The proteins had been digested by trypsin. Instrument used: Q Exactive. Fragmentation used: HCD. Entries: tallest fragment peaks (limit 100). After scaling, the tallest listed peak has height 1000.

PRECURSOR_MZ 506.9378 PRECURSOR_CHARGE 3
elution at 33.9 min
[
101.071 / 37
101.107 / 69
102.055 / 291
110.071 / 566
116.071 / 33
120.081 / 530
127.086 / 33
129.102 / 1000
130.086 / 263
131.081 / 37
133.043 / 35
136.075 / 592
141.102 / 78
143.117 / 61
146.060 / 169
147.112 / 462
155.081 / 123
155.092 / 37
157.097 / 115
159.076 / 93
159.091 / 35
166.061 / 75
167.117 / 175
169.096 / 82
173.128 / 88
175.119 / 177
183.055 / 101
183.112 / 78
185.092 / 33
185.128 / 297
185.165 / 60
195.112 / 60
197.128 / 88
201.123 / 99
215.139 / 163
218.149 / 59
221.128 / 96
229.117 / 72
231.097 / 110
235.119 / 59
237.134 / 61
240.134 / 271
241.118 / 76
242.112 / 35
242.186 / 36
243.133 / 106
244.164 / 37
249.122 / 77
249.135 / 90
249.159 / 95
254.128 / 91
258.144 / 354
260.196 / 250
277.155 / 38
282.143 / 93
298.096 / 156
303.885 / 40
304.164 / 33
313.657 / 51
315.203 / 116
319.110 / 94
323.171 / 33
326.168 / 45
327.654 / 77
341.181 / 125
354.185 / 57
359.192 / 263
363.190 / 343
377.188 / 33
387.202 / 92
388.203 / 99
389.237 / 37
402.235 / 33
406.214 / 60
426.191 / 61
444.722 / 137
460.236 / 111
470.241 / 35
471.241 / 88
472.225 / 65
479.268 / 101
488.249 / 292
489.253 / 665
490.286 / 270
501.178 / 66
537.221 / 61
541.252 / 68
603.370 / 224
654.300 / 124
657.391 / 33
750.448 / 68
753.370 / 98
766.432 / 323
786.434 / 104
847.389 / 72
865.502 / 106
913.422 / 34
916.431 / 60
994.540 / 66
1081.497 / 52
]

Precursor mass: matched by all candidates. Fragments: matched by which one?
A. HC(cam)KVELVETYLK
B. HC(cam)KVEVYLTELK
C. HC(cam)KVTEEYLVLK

Option B.

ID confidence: 0.99
Ions assigned: {"101.107": "immonium K", "102.055": "immonium E", "110.071": "immonium H", "129.102": "y1-H2O+", "130.086": "y1-NH3+", "133.043": "immonium C(cam)", "136.075": "immonium Y", "147.112": "y1+", "237.134": "y4-NH3++", "242.186": "y2-H2O+", "254.128": "b4-H2O++", "260.196": "y2+", "298.096": "b2+", "327.654": "b5++", "377.188": "b6++", "388.203": "internal C(cam)KV", "389.237": "y3+", "426.191": "b3+", "490.286": "y4+", "603.370": "y5+", "654.300": "b5+", "753.370": "b6+", "766.432": "y6+", "865.502": "y7+", "916.431": "b7+", "994.540": "y8+"}